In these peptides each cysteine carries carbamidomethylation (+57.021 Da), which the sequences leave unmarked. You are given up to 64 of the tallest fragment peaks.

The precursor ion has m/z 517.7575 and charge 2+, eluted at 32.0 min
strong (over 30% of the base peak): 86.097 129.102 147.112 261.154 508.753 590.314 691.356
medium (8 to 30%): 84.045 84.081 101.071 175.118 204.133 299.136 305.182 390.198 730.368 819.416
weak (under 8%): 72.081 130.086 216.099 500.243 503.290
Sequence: QSGATSIENK
Chance of being right: 99%
Also possible: nothing close
Molecular formula: C41H71N13O18
Calculated monoisotopic mass: 1033.5040 Da
Mass error: -3.4 ppm
Protein match: DUF4297 domain-containing protein (PP_4447, Q88EL5)
Protein's organism: Pseudomonas putida
Measured neutral mass: 1033.500 Da
Residues whose order the peaks leave open: Q1-S2, G3-A4
Annotated peaks: 147.11 = y1 | 261.15 = y2 | 390.20 = y3 | 503.29 = y4 | 590.31 = y5 | 691.36 = y6 | 819.42 = y8 | 216.10 = b2 | 129.10 = y1-H2O | 130.09 = y1-NH3 | 101.07 = a1 | 508.75 = parent-H2O++ | 84.05 = imm. E-H2O | 84.08 = imm. K-NH3 | 86.10 = imm. L/I

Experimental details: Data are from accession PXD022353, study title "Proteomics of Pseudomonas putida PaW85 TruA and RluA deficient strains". Source species: Pseudomonas putida KT2440. Conditions of this sample: strain: PaW85 (KT2440 isogenic); material: whole cells; genotype: wild type; medium: M9 glucose + casamino acids; time: mid-log phase. The digestion used trypsin. Spectrometer: LTQ Orbitrap XL.